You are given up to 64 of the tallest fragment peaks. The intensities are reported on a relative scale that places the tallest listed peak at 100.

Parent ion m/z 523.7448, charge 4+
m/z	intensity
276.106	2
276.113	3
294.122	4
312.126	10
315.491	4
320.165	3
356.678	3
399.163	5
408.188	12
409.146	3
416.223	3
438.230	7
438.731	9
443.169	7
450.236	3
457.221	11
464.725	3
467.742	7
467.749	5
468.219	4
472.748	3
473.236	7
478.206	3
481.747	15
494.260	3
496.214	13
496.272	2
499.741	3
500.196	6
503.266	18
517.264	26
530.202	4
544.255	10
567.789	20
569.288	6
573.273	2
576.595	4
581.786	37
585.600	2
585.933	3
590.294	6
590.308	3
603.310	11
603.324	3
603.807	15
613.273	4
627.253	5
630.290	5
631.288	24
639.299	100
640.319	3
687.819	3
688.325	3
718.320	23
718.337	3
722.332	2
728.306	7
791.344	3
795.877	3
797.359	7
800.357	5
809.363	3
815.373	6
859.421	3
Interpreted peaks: 320.165: y3 | 399.163: SSSH internal | 408.188: y8^2+ | 438.230: b7^2+ | 443.169: SSHM internal | 457.221: y4 | 473.236: b8-NH3^2+ | 481.747: b8^2+ | 496.214: PSSSH internal | 517.264: b9^2+ | 544.255: y5 | 573.273: b10-NH3^2+ | 581.786: b10^2+ | 613.273: y6-H2O | 627.253: PSSSHM internal | 630.290: b11-H2O^2+ | 631.288: y6 | 639.299: b11^2+ | 687.819: b12^2+ | 688.325: b12^2+ isotope | 718.320: y7 | 722.332: b13-H2O^2+ | 797.359: y8-H2O | 809.363: b15-H2O^2+ | 815.373: y8
Proposed sequence: ARERFSQSAEDPSSSHMGI
Confidence: high, 99%
Chemical formula: C85H134N28O32S
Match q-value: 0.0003
Measured neutral mass: 2090.950 Da
Stretches of unproven order: A1-Q7, M17-I19

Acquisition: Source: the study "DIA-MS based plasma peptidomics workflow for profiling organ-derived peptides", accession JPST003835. The sample analysed here came from Mus musculus. The sample: material: muscle; extract: endogenous peptide extract. No protease was used to prepare these peptides. MS/MS acquired on timsTOF HT.